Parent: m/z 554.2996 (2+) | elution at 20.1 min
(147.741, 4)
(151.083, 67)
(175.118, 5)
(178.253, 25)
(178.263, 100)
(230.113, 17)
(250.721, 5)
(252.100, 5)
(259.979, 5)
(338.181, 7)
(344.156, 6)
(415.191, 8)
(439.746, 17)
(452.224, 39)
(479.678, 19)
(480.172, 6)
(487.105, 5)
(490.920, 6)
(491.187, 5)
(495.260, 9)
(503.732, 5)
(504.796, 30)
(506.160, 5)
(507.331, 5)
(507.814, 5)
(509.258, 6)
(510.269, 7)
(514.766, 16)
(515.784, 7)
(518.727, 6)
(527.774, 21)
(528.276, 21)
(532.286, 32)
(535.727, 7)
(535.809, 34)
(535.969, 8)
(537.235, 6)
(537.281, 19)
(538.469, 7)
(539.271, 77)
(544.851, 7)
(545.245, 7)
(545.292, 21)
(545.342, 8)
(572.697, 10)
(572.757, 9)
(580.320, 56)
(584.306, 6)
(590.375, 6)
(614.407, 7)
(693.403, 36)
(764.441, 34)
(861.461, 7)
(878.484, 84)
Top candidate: TQNALKNYR (99%)
Mods: none | Chemical formula: C47H78N16O15 | Calculated mass: 1106.5833 Da | Mass error: +1.3 ppm | Bond coverage: 7 of 8 | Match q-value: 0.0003 | Protein's organism: Homo sapiens | Observed mass: 1106.585 Da | Order not shown by the fragments: T1-Q2
Ion assignments:
(147.741, 4) none
(151.083, 67) none
(175.118, 5) y1
(178.253, 25) none
(178.263, 100) none
(230.113, 17) b2
(250.721, 5) none
(252.100, 5) none
(259.979, 5) none
(338.181, 7) y2
(344.156, 6) b3
(415.191, 8) b4
(439.746, 17) y7++
(452.224, 39) y3
(479.678, 19) none
(480.172, 6) none
(487.105, 5) none
(490.920, 6) none
(491.187, 5) none
(495.260, 9) y8-NH3++
(503.732, 5) none
(504.796, 30) none
(506.160, 5) none
(507.331, 5) none
(507.814, 5) none
(509.258, 6) none
(510.269, 7) b5-H2O
(514.766, 16) none
(515.784, 7) none
(518.727, 6) none
(527.774, 21) none
(528.276, 21) b5
(532.286, 32) none
(535.727, 7) none
(535.809, 34) none
(535.969, 8) none
(537.235, 6) none
(537.281, 19) none
(538.469, 7) none
(539.271, 77) none
(544.851, 7) none
(545.245, 7) none
(545.292, 21) parent-H2O++
(545.342, 8) none
(572.697, 10) none
(572.757, 9) none
(580.320, 56) y4
(584.306, 6) none
(590.375, 6) none
(614.407, 7) none
(693.403, 36) y5
(764.441, 34) y6
(861.461, 7) y7-NH3
(878.484, 84) y7

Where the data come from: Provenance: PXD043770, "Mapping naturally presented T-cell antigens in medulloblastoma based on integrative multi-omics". The sample was taken from Homo sapiens. Tissue lysed in CHAPS buffer; HLA-I (W6/32) and HLA-II (Tü39/L243) immunoaffinity purification, TFA elution, ultrafiltration; some ZipTip C18 desalted, others direct injection; label-free DDA on Orbitrap Fusion Lumos. Sample conditions: material: brain tumor tissue; clinical group: medulloblastoma; extract: HLA class I immunoprecipitation (W6/32). Digestion: none; peptides measured without protease treatment. Which instrument and fragmentation? Orbitrap Fusion Lumos and CID.